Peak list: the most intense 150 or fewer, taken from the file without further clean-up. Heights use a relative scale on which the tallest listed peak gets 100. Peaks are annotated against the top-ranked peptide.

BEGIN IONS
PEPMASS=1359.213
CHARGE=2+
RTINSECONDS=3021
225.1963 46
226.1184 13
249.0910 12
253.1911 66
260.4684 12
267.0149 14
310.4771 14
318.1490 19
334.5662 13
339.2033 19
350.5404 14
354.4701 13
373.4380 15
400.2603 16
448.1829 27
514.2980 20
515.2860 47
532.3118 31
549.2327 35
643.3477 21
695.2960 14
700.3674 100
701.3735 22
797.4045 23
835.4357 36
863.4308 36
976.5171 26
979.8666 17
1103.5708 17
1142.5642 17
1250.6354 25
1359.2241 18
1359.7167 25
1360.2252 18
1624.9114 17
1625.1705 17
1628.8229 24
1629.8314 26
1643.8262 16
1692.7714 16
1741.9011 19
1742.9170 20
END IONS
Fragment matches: 532.31: y5 | 1103.57: y10 | 1250.64: y11 | 1628.82: y14 | 1741.90: y15 | 253.19: b2 | 400.26: b3 | 515.29: b4 | 643.35: b5 | 700.37: b6 | 863.43: b7 | 976.52: b8 | 514.30: y5-H2O | 225.20: a2 | 835.44: a7 | 448.18: internal FDQG | 701.37: b6 M+1 | 1629.83: y14 M+1 | 1742.92: y15 M+1
Sequence: (+26)-ILFDQGYILSYKFEQNTVQGSIK
Match confidence: 0.90
Calculated monoisotopic mass: 2716.4112 Da
Bond coverage: 11 of 22
Protein's organism: Flavobacterium johnsoniae

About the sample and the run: The sample derives from Flavobacterium johnsoniae UW101. Sample conditions: strain: UW101; extract: SDS-PAGE gel bands, trypsin digest. Proteolytic enzyme: trypsin. The peptides were measured on Orbitrap Fusion Lumos.